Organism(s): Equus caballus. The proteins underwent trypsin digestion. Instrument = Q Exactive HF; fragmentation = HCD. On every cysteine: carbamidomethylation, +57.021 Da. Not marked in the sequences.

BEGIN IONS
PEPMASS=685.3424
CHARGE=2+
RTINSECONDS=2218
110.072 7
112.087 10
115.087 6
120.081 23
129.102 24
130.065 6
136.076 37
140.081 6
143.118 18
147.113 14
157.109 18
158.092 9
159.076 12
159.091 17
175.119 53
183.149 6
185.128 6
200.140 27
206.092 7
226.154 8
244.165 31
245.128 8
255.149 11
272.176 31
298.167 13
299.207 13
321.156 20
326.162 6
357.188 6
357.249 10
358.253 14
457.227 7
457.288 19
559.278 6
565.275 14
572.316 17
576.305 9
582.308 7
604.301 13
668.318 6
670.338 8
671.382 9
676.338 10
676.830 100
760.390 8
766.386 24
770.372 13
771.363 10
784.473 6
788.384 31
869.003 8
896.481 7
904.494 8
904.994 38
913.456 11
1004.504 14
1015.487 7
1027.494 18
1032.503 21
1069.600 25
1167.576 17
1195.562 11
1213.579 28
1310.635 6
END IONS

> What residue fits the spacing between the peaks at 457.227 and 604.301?
The residue mass of phenylalanine (F) is 147.068, which matches the gap of 147.074.

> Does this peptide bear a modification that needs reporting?
No.

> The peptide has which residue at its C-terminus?
Arginine [R].

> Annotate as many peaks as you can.
  175.119 y1 +R
  582.308 y4 +PFY
  766.386 y6 +PS
  913.456 y7 +F
  1027.494 y8 +N
  1213.579 y9 +W
  457.227 b3 +RWN
  604.301 b4 +F
  788.384 b6 +PS
  1032.503 b8 +PF
  1195.562 b9 +Y
  157.109 y1-H2O
  158.092 y1-NH3
  321.156 y2-NH3
  565.275 y4-NH3
  326.162 b2-NH3
  770.372 b6-H2O
  771.363 b6-NH3
  1015.487 b8-NH3
  576.305 a4
  760.390 a6
  1004.504 a8
  1167.576 a9
  676.338 precursor-H2O^2
  676.830 precursor-NH3^2
  245.128 FP internal
  112.087 immonium R-NH3
  120.081 immonium F
  136.076 immonium Y
  159.091 immonium W

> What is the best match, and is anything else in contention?
RWNFPSPFYR, near certain

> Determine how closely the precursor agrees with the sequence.
The computed m/z is 685.3436; the error is therefore -1.8 ppm.

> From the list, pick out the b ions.
b3, b4, b6, b8 and b9.

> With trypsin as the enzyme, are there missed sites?
The enzyme failed to cut after R1, giving a count of 1.